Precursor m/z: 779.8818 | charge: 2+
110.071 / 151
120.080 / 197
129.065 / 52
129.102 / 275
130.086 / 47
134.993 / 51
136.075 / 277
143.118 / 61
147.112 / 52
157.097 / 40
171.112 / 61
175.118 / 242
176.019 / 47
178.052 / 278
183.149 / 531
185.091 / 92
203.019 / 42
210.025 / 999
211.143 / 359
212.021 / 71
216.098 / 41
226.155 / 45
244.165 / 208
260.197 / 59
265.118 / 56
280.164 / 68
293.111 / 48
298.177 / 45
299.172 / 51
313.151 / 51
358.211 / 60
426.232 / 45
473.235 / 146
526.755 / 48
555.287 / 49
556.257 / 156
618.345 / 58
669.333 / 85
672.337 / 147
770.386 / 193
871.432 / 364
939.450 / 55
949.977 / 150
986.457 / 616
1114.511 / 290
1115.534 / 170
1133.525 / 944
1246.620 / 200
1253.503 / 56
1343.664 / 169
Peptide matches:
* GASPLFDTTLSYMR: 99%
Calculated monoisotopic mass: 1557.7497 Da | Share of listed intensity explained: 60% | Backbone bonds with an ion: 10 of 13 | From protein: Probable non-ribosomal peptide synthetase (PA3327, Q9HYR8) | Residues the ladder does not order: G1-A2, S11-M13
Ions assigned:
y_9: 1133.525
y_8: 986.457
int PL-CO: 183.149
y_7: 871.432
int PL: 211.143
immonium Y: 136.075
y_1: 175.118
y_10: 1246.620
immonium F: 120.080
y_6: 770.386
y_11: 1343.664
y_4: 556.257
y_11 2+: 672.337
int PLFD: 473.235
int SP: 185.091
y_5: 669.333
int SPL-H2O: 280.164
int PLF: 358.211
b_2: 129.065
b_4: 313.151
b_6-H2O: 555.287
int SPL: 298.177
b_5: 426.232
b_3: 216.098
int SP-CO: 157.097

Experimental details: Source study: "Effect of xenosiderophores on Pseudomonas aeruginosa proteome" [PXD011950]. organism=Pseudomonas aeruginosa PAO1. The peptides come from proteins digested with trypsin. The data come from Q Exactive.